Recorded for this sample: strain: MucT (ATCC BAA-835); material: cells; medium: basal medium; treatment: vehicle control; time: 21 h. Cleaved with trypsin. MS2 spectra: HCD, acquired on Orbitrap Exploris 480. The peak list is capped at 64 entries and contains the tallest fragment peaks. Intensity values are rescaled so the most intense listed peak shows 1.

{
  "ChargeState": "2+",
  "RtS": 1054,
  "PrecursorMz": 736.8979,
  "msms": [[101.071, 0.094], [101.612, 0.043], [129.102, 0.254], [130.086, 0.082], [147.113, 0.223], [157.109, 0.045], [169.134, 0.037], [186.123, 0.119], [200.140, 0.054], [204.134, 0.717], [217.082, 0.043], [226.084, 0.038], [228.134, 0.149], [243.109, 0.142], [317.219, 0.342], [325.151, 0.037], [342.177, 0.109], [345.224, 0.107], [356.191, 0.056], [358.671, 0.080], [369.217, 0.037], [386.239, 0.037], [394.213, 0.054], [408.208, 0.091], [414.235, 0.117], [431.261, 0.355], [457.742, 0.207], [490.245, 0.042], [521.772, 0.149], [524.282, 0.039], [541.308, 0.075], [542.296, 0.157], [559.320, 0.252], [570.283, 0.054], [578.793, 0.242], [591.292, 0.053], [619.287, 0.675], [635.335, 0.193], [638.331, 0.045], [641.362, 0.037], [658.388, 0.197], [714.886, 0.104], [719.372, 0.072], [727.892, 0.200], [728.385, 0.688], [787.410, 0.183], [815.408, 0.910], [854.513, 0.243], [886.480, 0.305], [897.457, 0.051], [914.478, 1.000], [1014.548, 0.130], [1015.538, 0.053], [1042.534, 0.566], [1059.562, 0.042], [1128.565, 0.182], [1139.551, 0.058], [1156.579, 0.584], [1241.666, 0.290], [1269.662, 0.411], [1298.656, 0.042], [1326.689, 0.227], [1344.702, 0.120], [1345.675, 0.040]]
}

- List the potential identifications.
  1. RMTTEPVVQNLGK - secure, 99%

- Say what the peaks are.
  Q immonium (101.07), y(1)-H2O (129.10), y(1)-NH3 (130.09), y(1) (147.11), y(2)-H2O (186.12), VQ-CO internal (200.14), y(2) (204.13), VQ internal (228.13), QN internal (243.11), y(3) (317.22), VQN internal (342.18), QNL internal (356.19), b(6)++ (358.67), b(7)++ (408.21), y(4)-NH3 (414.24), y(4) (431.26), b(8)++ (457.74), b(4) (490.25), b(9)++ (521.77), y(5)-NH3 (542.30), y(5) (559.32), b(10)-NH3++ (570.28), b(10)++ (578.79), a(5) (591.29), b(5) (619.29), b(11)++ (635.34), y(6)-NH3 (641.36), y(6) (658.39), p-H2O++ (727.89), p-NH3++ (728.39), a(7) (787.41), b(7) (815.41), y(8) (854.51), a(8) (886.48), b(8)-NH3 (897.46), b(8) (914.48), a(9) (1014.55), b(9) (1042.53), b(10)-NH3 (1139.55), b(10) (1156.58), a(11) (1241.67), b(11) (1269.66), b(12) (1326.69)

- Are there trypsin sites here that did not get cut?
  Missed sites: 1, after R1.

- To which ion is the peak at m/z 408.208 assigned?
  m/z 408.208: b(7)++, the first 7 residues (RMTTEPV), charge 2+.

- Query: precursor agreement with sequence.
  From the calculated m/z, 736.8981, an error of -0.3 ppm follows.

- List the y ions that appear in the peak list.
  y1, y2, y3, y4, y5, y6 and y8.